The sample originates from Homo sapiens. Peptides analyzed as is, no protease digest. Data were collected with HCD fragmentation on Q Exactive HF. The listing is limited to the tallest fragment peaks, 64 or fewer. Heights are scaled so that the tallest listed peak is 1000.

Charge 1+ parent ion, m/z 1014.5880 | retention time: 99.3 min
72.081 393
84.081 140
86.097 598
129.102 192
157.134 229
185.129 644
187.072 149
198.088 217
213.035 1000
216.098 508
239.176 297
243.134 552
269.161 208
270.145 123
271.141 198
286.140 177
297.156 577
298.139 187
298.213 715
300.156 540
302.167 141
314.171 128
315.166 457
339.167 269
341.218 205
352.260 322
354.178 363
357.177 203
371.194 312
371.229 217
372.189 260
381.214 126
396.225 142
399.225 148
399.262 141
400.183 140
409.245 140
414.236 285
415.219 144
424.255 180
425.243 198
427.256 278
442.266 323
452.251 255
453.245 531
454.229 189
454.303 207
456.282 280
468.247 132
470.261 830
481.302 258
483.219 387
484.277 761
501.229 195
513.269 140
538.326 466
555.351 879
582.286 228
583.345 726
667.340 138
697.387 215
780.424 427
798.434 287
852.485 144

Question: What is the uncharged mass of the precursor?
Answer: The calculation (m/z − 1.00728) × 1 returns 1013.581 Da.

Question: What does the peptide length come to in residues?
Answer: 10 amino acid residues.

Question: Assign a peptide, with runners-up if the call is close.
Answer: ALLEGVNTVV (0.99)

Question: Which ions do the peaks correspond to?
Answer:
| m/z | ion |
|---|---|
| 555.351 | a6 |
| 484.277 | b5 |
| 583.345 | b6 |
| 298.213 | b3 |
| 185.129 | b2 |
| 86.097 | imm(L/I) |
| 297.156 | int VNT-H2O |
| 300.156 | int LEG |
| 315.166 | int VNT |
| 780.424 | b8-H2O |
| 72.081 | imm(V) |
| 798.434 | b8 |
| 414.236 | y4-H2O |
| 456.282 | a5 |
| 427.256 | b4 |
| 372.189 | int GVNT |
| 157.134 | a2 |
| 697.387 | b7 |
| 271.141 | int GVN |
| 286.140 | int EGV |
| 399.225 | int LEGV |
| 399.262 | a4 |
| 400.183 | int EGVN |